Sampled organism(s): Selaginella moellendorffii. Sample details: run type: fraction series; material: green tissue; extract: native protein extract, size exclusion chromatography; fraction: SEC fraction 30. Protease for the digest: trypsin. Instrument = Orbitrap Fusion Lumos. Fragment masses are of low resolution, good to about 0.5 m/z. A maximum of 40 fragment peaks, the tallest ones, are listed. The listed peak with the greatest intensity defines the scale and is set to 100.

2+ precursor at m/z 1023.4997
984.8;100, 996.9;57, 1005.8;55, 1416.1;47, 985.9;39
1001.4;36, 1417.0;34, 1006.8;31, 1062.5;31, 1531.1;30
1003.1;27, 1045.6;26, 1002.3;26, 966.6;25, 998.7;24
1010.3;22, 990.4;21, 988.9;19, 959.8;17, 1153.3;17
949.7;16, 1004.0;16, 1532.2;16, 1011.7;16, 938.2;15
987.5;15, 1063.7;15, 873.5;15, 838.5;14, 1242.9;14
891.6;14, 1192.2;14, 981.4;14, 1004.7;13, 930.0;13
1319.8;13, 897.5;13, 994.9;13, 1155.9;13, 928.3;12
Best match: ATQSQDPYGNPNTGVLLDR
P(correct): 0.90
Not ruled out: none
PTMs: none
Chemical formula: C86H136N26O32
Calculated mass: 2044.9814 Da
Precursor error: +1.7 ppm
Explained intensity: 36%
Bond coverage: 3 of 18
Species: Selaginella moellendorffii
Measured neutral mass: 2044.985 Da
Residues whose order the peaks leave open: A1-D6, P7-Y8, G9-N10, P11-R19
Identified fragments:
  984.8 y9+
  1155.9 y11+
  1416.1 y13+
  891.6 b8+
  1062.5 b10+
  1045.6 b10-NH3+
  873.5 b8-H2O+ or y16++
  1531.1 y14+ or b15+
  985.9 y9+ iso1
  1417.0 y13+ iso1